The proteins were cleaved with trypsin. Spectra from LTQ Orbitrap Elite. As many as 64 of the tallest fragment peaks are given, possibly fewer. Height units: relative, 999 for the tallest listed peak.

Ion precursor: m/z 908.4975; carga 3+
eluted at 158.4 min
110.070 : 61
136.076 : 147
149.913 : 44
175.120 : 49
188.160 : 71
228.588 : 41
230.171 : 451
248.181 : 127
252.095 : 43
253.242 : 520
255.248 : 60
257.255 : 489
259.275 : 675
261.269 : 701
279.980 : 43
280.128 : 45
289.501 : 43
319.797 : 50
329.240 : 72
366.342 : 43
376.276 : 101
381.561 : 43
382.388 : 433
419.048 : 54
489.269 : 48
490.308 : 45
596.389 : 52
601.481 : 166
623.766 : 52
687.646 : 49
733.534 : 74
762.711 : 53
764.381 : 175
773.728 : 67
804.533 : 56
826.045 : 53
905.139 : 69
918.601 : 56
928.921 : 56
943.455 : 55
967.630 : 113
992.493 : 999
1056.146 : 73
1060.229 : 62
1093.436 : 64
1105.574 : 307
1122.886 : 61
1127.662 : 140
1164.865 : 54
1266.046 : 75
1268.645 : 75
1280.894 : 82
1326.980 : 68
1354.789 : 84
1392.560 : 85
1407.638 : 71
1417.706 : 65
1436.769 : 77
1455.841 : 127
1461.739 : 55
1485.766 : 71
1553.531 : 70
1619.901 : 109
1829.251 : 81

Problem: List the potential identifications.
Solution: [TMT6plex]-VC[Carbamidomethyl]SSTLDIYTNIC[Carbamidomethyl]SFK[TMT6plex]K[TMT6plex] [secure]

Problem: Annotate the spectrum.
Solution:
- y1, 376.276
- y2, 733.534
- y4, 967.630
- y5, 1127.662
- y7, 1354.789
- y8, 1455.841
- b1, 329.240
- b2, 489.269
- b5, 764.381
- b7, 992.493
- b8, 1105.574
- b9, 1268.645
- immonium Y, 136.076
- tag ion, 230.171